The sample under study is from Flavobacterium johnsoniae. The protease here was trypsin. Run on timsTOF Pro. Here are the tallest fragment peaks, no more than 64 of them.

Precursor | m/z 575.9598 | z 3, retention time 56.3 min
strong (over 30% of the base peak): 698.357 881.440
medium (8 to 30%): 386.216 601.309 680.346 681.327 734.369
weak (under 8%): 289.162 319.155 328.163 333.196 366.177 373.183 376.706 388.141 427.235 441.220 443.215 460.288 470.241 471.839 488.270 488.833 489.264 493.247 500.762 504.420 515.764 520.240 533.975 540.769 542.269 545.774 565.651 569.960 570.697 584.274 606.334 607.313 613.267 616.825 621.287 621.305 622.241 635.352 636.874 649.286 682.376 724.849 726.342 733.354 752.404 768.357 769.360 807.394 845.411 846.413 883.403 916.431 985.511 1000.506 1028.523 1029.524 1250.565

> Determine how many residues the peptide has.
Peptide length = 14 residues.

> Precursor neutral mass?
Neutral mass: 1724.858 Da; formula: (m/z − 1.00728) × 3.

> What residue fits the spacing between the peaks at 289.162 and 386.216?
Here the gap is 97.054, a match for proline (P) with its residue mass of 97.053.

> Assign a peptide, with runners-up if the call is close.
LFSKEEFFPNTPNR
Chance of being right: 0.99

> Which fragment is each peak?
698.357 y6 | 881.440 b7 | 601.309 y5 | 386.216 y3 | 734.369 b6 | 681.327 y6-NH3 | 680.346 y6-H2O | 1028.523 b8 | 1000.506 a8 | 733.354 y12²⁺ | 441.220 b7²⁺ | 569.960 precursor-H2O³⁺ | 724.849 y12-NH3²⁺ | 470.241 y4-NH3 | 1250.565 y10 | 845.411 y7 | 584.274 y5-NH3 | 289.162 y2

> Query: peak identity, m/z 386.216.
The identity of the m/z 386.216 peak is y3: the last 3 residues (PNR), charge 1+.

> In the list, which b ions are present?
b6, b7 and b8.

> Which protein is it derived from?
NADH-quinone oxidoreductase subunit H (nuoH, A5FKK0), residues 62 to 75.

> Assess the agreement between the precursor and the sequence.
Computed m/z 575.9580, giving +3.1 ppm error.